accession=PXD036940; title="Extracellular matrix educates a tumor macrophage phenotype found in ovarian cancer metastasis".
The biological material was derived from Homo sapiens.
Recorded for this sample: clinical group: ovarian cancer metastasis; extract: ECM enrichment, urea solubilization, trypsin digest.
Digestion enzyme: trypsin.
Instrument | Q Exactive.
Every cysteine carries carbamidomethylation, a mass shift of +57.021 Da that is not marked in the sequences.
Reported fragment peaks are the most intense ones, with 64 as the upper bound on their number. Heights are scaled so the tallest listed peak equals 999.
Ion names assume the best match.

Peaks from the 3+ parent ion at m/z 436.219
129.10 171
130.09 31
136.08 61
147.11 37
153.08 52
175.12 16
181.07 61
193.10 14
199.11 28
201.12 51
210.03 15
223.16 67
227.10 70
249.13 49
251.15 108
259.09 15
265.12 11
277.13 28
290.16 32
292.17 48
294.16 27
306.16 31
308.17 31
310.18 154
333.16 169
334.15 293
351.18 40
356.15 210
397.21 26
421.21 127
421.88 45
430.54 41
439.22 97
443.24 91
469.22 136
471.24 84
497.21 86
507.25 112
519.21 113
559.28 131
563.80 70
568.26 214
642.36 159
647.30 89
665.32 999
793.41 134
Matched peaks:
- 665.32: y5+
- 568.26: y4+
- 356.15: int(PEE)
- 129.10: y1-H2O+
- 333.16: y5++
- 310.18: y2+
- 793.41: y6+
- 421.21: y3-H2O+
- 519.21: int(PEEY)
- 507.25: y8++
- 439.22: y3+
- 647.30: y5-H2O+
- 563.80: y9++
- 227.10: int(PE)
- 181.07: b1+
- 136.08: immonium Y
- 153.08: a1+
- 292.17: y2-H2O+
- 430.54: p-NH3+++
- 351.18: b3+
- 147.11: y1+
- 130.09: y1-NH3+
- 199.11: int(PE-CO)
- 294.16: b2+
- 397.21: y6++
- 259.09: int(EE)
Hits: {"(+43.01)-HLGYKPEEYK": "very likely"}
Modified residues: carbamylation on the N-terminus
Bond coverage: 9 of 9
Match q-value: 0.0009
Organism: Homo sapiens
Observed mass: 1305.635 Da
Order not shown by the fragments: none